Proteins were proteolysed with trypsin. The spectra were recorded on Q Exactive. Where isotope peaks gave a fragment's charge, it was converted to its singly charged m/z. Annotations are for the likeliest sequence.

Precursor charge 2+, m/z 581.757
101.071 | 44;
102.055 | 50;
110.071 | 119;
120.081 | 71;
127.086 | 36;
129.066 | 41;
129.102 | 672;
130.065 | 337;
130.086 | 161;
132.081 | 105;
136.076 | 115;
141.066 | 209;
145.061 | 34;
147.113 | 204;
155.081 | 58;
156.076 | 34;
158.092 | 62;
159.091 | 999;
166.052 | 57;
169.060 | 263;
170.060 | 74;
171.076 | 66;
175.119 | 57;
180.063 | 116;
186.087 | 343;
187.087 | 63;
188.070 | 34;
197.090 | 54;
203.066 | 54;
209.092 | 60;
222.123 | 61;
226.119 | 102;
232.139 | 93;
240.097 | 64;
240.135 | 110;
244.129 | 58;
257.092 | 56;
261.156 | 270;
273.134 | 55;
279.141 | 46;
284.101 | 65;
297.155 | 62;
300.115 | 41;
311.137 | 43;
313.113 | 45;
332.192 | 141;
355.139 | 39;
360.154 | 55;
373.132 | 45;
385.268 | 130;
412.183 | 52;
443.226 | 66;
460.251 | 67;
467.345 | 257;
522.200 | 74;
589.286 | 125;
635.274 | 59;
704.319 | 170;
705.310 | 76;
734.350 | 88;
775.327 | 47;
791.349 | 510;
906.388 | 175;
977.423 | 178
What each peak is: 147.113 -> y1 +K, 261.156 -> y2 +N, 332.192 -> y3 +A, 460.251 -> y4 +Q, 704.319 -> y6 +DE, 791.349 -> y7 +S, 977.423 -> y8 +W, 186.087 -> b2 +AN, 129.102 -> y1-H2O, 130.086 -> y1-NH3, 244.129 -> y2-NH3, 443.226 -> y4-NH3, 169.060 -> b2-NH3, 355.139 -> b3-NH3, 158.092 -> a2, 203.066 -> internal SD, 373.132 -> internal DEQ, 101.071 -> Q immonium, 102.055 -> E immonium, 159.091 -> W immonium
Possible peptides:
  ANWSDEQANK (confidence 0.99)
Matched intensity: 54%
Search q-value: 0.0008